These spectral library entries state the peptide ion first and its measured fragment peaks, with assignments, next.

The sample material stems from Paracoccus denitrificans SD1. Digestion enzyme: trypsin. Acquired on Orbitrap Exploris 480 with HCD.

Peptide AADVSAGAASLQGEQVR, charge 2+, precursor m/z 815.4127
123.954 4
143.082 13 b2
175.119 17 y1
187.108 14 int(VS)
200.104 4 int(AGA)
258.108 100 b3
283.141 3
299.062 3
311.172 4
313.188 4
315.131 4 int(QGE)
327.130 4
329.144 11
329.183 25 a4
343.199 5 int(AASL)
345.139 4
355.161 4
356.231 5
357.177 18 b4
357.215 11
358.176 6
371.192 38
373.174 5 int(ADVS)
374.240 26
381.140 4
398.167 24
402.247 12 y3
411.200 4
426.199 3 b5-H2O
442.230 34
444.210 5 b5
445.276 38
455.188 4
457.201 3
497.239 4 b6-H2O
515.248 5 b6
541.301 4
553.267 3
556.275 11
558.362 12
570.288 34
572.267 6 b7
588.310 28 y5
625.296 5 b8-H2O
629.403 4
643.311 14 b8
652.323 4
669.356 34
700.439 11
716.368 31 y6
798.444 5
829.451 20 y7
916.487 50 y8
987.520 59 y9
1058.553 32 y10
1098.557 3 y11-NH3
1115.580 99 y11
1115.815 5
1186.616 49 y12
1187.636 16
1239.416 3
1273.365 4
1273.654 79 y13
1294.731 3
Reliability: very high

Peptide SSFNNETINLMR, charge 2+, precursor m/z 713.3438
102.055 4 imm. E
110.072 9
120.081 100 imm. F
129.066 4
129.102 9
136.075 7
147.076 9 a2
147.113 4
157.061 5 b2-H2O
169.097 3
175.071 11 b2
175.119 23 y1
207.113 7 int(SF-CO)
217.097 3 int(SF-H2O)
229.094 5 int(NN)
234.124 3 int(FN-CO)
235.108 3 int(SF)
249.124 3
262.118 17 int(FN)
277.117 5
289.134 3 y2-NH3
304.129 18 b3-H2O
306.159 22 y2
316.165 5
322.140 3 b3
349.151 4 int(SFN)
359.134 3
387.202 3
391.161 4
400.254 6
419.242 13 y3
436.182 3 b4
488.176 5
505.205 4 int(FNNE)
516.259 5 y4-NH3
533.201 5 b5-NH3
533.285 44 y4
535.752 3
544.264 3 y9-NH3++
573.265 4
609.288 3
646.371 32 y5
662.240 3 b6-NH3
686.340 3
695.824 3
696.317 3
704.827 5 p-NH3++
728.247 3
747.417 71 y6
799.424 5
858.454 5 y7-H2O
876.461 36 y7
912.521 3
972.490 3 y8-H2O
973.483 7 y8-NH3
990.502 45 y8
1038.573 4
1040.582 3
1070.497 3
1087.522 11 y9-NH3
1104.546 41 y9
1115.509 5
1234.574 3
1251.616 5 y10
Reliability: very high